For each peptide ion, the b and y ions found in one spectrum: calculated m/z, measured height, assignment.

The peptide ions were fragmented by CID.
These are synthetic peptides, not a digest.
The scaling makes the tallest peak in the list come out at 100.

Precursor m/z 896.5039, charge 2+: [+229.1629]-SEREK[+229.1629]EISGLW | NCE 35
317.202 1 b1
446.245 5 b2
531.313 1 y7^2
544.827 4 b5^2
595.835 7 y8^2
602.346 4 b3
609.348 40 b6^2
665.890 16 b7^2
673.885 21 y9^2
709.406 13 b8^2
731.389 8 b4
737.917 60 b9^2
794.459 100 b10^2
1061.619 10 y7
1190.662 3 y8
1217.689 3 b6
1330.773 3 b7
1346.763 3 y9
1474.827 2 b9
1475.806 2 y10
1587.911 1 b10

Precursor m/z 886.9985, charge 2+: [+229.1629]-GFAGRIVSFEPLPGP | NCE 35
270.145 10 y3
434.260 1 b2
480.282 3 y5
505.297 1 b3
509.306 1 b8^2
582.840 3 b9^2
609.324 1 y6
647.361 33 b10^2
695.888 47 b11^2
718.420 2 b5
743.906 3 y14^2
752.430 100 b12^2
800.956 16 b13^2
829.467 38 b14^2
831.504 3 b6
843.425 1 y8
930.572 8 b7
1017.604 2 b8
1164.673 8 b9
1268.700 2 y12
1293.715 27 b10
1339.737 2 y13
1390.768 2 b11
1486.805 3 y14
1503.852 51 b12

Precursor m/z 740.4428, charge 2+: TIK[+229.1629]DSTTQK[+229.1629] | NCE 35
376.276 42 y1
454.748 3 y6^2
504.334 11 y2
552.809 5 b8^2
572.397 26 b3
605.382 13 y3
633.377 68 y7^2
687.424 89 b4
706.430 11 y4
793.462 100 y5
875.504 11 b6
908.489 47 y6
976.551 11 b7
1104.610 21 b8
1265.747 5 y7

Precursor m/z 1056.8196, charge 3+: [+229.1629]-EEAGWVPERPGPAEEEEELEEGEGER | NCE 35
359.213 15 b1
361.183 23 y3
488.255 34 b2
490.226 2 y4
547.247 49 y5
559.292 22 b3
588.754 2 y10^2
616.314 31 b4
642.333 32 b9^2
676.290 34 y6
690.859 2 b10^2
719.370 5 b11^2
767.896 2 b12^2
802.393 80 b5
803.415 27 b13^2
805.332 7 y7
866.363 4 y15^2
867.936 36 b14^2
894.874 1 y16^2
901.462 100 b6
918.416 38 y8
932.457 40 b15^2
943.400 11 y17^2
996.979 34 b16^2
998.514 6 b7
1021.451 75 y18^2
1047.459 7 y9
1061.500 10 b17^2
1085.972 3 y19^2
1126.021 40 b18^2
1127.557 24 b8
1134.499 89 y20^2
1176.501 25 y10
1182.563 25 b19^2
1184.033 21 y21^2
1247.085 40 b20^2
1277.072 17 y22^2
1283.658 7 b9
1305.544 64 y11
1311.606 78 b21^2
1340.117 10 b22^2
1341.102 58 y24^2
1404.638 64 b23^2
1405.623 70 y25^2
1433.149 12 b24^2
1434.587 24 y12
1437.732 4 b11
1497.670 51 b25^2
1563.629 5 y13
1605.822 2 b13
1634.666 3 y14
1731.719 8 y15
1734.865 2 b14
1788.741 5 y16
1885.793 33 y17

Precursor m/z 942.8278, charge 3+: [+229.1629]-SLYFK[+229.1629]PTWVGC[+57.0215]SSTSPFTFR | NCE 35
317.202 11 b1
423.235 5 y3
430.286 18 b2
471.738 5 y8^2
549.342 87 b5^2
570.303 3 y4
593.350 68 b3
595.269 11 y10^2
597.868 5 b6^2
623.780 3 y11^2
648.392 42 b7^2
667.356 34 y5
673.314 3 y12^2
740.418 29 b4
741.431 89 b8^2
754.388 18 y6
766.354 3 y13^2
790.966 63 b9^2
816.877 5 y14^2
819.476 18 b10^2
855.436 16 y7
865.404 8 y15^2
899.492 34 b11^2
986.524 24 b13^2
1029.500 37 y9
1037.048 13 b14^2
1044.033 18 y16^2
1080.564 37 b15^2
1097.676 26 b5
1117.567 34 y17^2
1189.531 26 y10
1194.729 5 b6
1199.099 21 y18^2
1202.624 8 b17^2
1246.552 100 y11
1253.148 5 b18^2
1255.641 26 y19^2
1295.776 8 b7
1326.682 21 b19^2
1345.620 37 y12
1481.856 3 b8
1531.700 11 y13
1580.924 3 b9
1632.748 3 y14
1729.800 39 y15

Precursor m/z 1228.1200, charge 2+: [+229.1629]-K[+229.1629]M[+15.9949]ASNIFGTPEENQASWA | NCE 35
562.262 2 y5
587.428 13 b1
676.305 3 y6
712.902 12 b9^2
734.464 4 b2
805.348 7 y7
825.950 7 b11^2
890.471 12 b12^2
892.533 6 b4
934.390 1 y8
947.493 12 b13^2
1006.576 32 b5
1011.522 57 b14^2
1031.443 58 y9
1047.041 72 b15^2
1090.557 60 b16^2
1119.660 46 b6
1132.491 7 y10
1183.596 30 b17^2
1189.512 10 y11
1266.728 43 b7
1323.750 17 b8
1336.580 10 y12
1424.797 100 b9
1449.664 2 y13
1563.707 1 y14
1650.893 10 b11
1721.777 1 y16
1779.935 9 b12
1893.978 4 b13